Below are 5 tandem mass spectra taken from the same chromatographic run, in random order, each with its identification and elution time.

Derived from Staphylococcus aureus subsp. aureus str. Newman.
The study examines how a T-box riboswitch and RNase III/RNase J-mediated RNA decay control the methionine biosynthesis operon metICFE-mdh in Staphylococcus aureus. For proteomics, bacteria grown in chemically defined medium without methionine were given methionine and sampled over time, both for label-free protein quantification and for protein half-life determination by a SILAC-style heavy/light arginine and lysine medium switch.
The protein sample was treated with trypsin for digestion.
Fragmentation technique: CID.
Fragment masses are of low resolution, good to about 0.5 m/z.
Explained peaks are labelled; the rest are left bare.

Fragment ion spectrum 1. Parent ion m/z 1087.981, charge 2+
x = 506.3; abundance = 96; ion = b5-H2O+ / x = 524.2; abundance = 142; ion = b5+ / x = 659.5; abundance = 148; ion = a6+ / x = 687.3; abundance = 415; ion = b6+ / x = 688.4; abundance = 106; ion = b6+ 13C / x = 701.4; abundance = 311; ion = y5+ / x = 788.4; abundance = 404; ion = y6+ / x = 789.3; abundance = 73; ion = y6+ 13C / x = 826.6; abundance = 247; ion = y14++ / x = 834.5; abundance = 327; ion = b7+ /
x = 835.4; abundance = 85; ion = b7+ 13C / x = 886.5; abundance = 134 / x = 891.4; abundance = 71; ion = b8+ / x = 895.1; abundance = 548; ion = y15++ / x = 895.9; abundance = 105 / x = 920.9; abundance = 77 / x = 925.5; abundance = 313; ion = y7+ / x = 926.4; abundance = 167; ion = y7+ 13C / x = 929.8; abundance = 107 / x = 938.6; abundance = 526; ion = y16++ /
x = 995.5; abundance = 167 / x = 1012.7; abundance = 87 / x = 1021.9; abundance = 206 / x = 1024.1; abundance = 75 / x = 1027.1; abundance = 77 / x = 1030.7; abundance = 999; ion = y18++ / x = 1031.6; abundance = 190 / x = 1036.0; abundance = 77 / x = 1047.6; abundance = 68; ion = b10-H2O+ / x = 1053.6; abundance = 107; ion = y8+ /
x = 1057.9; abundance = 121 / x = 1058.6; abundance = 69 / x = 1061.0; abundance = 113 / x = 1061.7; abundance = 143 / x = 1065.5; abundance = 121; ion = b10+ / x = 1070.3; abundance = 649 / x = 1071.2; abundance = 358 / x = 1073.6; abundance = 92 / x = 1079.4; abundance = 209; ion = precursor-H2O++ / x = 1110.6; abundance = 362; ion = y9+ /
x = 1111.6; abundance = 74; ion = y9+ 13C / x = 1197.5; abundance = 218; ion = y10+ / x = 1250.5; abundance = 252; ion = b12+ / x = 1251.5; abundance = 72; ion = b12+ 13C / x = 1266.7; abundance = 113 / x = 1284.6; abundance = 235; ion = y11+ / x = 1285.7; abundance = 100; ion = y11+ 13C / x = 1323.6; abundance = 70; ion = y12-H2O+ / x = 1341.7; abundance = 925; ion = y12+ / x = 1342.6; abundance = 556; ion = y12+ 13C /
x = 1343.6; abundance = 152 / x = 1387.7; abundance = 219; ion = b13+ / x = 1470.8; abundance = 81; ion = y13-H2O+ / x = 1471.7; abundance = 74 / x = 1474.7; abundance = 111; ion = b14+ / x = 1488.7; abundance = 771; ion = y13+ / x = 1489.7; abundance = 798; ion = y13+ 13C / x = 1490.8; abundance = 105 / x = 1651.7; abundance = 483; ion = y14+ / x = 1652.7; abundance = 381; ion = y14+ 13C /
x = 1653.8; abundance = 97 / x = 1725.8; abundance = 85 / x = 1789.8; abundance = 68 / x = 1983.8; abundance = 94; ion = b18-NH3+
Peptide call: DALSHYFGSSGQHSSYFER
P(correct): 0.99
Eluted at 70.3 min

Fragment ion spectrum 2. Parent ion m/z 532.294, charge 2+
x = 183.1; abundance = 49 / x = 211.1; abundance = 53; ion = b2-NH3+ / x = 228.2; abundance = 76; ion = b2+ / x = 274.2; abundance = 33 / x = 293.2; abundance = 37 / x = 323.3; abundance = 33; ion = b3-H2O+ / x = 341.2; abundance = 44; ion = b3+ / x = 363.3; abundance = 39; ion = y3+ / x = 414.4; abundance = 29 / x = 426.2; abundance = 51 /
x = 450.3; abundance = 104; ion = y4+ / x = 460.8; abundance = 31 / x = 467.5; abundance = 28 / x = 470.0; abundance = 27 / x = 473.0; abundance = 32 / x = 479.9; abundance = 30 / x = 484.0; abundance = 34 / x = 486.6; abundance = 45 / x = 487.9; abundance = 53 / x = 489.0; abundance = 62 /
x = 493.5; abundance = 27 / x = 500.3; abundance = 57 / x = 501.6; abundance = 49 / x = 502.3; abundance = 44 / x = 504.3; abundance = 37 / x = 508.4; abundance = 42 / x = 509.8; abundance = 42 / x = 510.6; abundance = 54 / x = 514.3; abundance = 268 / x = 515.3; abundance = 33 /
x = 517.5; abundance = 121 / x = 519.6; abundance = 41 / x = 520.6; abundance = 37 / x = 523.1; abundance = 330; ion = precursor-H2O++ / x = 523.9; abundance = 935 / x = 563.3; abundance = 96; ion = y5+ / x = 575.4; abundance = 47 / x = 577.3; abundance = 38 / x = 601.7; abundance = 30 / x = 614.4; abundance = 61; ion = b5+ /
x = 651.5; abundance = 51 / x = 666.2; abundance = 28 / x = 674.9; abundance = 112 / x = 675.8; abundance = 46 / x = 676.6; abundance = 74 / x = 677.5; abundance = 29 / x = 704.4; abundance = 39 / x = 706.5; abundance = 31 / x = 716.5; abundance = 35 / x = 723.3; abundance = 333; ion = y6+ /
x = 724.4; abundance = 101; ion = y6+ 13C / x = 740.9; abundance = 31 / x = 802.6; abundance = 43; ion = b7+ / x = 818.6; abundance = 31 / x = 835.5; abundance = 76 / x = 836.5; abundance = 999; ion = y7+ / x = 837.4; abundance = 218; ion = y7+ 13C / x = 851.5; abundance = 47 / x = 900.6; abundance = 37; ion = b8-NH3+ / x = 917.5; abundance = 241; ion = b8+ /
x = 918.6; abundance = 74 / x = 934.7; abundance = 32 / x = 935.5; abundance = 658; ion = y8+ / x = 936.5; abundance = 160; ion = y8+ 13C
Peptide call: KVIC(cam)LSTDK
P(correct): 0.99
Eluted at 19.6 min

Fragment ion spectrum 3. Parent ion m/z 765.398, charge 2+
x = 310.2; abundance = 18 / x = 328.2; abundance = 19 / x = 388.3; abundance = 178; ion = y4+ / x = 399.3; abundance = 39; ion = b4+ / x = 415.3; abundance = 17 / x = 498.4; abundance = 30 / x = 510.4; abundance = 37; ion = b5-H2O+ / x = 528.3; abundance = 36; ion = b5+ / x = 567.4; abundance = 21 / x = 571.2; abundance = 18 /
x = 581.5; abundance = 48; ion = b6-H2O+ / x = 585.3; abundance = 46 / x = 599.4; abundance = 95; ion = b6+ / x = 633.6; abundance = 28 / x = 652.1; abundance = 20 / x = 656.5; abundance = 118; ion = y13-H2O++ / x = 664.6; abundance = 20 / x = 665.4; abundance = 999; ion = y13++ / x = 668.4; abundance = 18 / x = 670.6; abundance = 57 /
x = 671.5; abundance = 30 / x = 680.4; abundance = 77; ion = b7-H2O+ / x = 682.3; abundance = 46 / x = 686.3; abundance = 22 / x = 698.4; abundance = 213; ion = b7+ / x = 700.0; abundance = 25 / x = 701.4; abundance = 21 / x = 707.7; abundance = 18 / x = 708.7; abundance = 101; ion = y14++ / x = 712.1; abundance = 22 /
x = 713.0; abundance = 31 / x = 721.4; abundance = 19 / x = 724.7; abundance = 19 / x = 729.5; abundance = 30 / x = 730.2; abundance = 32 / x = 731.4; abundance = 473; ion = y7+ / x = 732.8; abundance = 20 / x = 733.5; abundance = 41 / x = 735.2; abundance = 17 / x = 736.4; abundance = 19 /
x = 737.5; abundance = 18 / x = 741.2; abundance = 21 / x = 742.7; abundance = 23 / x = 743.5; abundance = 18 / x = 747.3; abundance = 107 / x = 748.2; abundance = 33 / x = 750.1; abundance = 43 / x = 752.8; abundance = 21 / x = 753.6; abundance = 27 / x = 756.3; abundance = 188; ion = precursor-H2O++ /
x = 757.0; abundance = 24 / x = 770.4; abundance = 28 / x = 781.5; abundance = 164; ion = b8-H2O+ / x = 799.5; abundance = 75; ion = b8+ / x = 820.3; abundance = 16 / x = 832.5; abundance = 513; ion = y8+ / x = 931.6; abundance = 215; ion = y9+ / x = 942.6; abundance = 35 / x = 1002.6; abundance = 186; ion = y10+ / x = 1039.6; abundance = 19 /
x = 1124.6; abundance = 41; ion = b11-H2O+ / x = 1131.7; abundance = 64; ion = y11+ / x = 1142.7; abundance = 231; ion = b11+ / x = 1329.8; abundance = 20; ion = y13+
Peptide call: ISPTEAVTPM(ox)VPSGK
P(correct): 0.99
Eluted at 58.9 min

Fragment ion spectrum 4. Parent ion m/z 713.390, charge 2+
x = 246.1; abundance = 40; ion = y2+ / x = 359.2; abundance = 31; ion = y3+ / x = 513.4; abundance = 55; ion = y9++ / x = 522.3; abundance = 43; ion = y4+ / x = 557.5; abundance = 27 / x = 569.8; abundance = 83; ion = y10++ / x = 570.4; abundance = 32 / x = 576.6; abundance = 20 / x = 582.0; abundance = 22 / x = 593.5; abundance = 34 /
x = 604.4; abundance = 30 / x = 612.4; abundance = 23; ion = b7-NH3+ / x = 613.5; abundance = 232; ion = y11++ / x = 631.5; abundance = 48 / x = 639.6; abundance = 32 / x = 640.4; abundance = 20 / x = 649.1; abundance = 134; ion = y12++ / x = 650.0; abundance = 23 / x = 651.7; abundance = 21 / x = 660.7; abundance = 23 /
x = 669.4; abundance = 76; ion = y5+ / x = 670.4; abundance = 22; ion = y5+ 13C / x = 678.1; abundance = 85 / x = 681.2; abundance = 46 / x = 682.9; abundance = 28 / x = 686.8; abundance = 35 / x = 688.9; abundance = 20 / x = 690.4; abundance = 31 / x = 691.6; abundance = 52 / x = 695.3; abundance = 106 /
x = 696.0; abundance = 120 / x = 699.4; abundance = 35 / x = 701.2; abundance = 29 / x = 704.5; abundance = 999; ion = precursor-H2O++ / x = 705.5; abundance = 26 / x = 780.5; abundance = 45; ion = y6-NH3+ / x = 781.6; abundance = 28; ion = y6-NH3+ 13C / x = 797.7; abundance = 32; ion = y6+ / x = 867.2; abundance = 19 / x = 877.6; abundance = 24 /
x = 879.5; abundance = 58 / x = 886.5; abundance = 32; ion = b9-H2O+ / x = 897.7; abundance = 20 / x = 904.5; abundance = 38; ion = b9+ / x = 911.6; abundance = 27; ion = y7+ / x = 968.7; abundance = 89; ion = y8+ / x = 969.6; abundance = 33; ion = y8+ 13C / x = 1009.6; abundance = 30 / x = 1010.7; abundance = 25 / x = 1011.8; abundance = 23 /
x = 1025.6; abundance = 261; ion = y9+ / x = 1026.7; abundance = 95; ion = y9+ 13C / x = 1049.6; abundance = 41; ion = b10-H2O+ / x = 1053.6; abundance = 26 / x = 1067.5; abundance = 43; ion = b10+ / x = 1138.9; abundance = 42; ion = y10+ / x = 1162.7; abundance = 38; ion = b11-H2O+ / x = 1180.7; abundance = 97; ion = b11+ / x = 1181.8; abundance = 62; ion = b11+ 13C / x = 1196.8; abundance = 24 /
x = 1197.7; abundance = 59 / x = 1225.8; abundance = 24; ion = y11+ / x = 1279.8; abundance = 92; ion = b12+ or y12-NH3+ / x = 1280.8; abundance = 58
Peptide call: EASLGGNKFYLVK
P(correct): 0.99
Eluted at 60.4 min

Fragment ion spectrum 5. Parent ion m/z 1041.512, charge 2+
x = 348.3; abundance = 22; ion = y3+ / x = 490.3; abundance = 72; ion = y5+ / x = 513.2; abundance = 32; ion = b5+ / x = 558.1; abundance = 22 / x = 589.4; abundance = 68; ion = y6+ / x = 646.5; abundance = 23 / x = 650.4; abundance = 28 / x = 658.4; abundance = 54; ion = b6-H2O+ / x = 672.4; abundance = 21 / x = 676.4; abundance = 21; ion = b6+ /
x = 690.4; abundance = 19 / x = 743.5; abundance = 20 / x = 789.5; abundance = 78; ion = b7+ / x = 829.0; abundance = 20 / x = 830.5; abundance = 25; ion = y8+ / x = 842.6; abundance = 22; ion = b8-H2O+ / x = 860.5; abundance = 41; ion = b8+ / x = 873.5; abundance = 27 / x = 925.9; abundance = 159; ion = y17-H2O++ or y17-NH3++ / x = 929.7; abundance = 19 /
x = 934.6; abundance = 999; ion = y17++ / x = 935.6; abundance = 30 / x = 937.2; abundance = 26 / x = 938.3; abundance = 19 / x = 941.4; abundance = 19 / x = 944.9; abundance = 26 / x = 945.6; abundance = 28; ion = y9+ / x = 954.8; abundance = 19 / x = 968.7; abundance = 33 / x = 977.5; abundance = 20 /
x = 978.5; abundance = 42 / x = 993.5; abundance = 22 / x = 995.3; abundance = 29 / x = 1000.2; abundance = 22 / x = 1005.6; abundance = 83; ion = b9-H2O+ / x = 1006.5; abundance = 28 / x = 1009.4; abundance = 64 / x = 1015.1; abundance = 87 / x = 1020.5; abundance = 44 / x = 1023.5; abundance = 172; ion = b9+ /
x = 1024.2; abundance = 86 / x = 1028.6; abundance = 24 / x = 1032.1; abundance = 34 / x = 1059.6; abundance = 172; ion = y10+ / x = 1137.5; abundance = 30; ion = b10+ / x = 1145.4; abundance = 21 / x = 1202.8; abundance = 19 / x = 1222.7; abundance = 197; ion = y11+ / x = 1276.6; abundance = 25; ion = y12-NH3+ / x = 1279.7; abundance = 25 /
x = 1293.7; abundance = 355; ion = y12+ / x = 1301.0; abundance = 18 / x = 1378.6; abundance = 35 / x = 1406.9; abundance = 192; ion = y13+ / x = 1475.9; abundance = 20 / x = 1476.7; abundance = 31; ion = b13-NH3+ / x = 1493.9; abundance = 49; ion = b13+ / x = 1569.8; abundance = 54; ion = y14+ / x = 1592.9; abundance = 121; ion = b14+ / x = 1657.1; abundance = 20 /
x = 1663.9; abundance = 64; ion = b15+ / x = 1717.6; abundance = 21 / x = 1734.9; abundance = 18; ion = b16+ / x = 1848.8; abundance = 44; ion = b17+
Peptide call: DVPNSYIAYNDQIVAANSK
P(correct): 0.99
Eluted at 88.1 min